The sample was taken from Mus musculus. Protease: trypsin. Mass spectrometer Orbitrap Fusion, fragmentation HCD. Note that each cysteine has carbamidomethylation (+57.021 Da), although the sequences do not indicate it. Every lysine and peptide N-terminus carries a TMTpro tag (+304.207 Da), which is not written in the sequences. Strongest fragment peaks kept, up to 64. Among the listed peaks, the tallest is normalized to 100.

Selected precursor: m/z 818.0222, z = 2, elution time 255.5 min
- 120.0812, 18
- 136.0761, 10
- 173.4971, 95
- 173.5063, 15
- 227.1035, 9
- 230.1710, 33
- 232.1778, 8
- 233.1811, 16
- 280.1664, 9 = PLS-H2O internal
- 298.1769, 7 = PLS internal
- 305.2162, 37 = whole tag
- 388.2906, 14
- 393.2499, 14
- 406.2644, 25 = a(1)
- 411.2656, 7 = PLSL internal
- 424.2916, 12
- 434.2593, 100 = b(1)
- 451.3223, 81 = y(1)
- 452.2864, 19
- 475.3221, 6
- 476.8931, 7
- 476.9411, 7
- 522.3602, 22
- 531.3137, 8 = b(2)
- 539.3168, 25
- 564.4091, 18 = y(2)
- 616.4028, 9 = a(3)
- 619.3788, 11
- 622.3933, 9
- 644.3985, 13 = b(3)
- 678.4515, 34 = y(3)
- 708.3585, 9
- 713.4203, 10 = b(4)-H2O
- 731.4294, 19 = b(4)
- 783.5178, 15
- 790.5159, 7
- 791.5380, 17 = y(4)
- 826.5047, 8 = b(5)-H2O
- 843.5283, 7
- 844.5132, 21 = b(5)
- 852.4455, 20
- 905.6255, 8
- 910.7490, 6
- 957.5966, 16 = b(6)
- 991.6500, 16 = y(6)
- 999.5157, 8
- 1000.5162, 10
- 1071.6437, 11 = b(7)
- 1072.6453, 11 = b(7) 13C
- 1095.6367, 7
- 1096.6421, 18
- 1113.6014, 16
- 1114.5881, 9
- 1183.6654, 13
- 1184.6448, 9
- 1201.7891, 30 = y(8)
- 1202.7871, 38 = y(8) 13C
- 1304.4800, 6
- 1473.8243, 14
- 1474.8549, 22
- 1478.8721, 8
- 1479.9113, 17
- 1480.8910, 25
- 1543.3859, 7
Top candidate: EPLSLINLK, very high
Molecular formula: C63[13C]14H133N13[15N]4O20 | Theoretical neutral mass: 1634.0264 Da | Intensity explained: 47% | Bonds covered: 8 of 8 | Species: Mus musculus | Order not fixed by the main ion series: none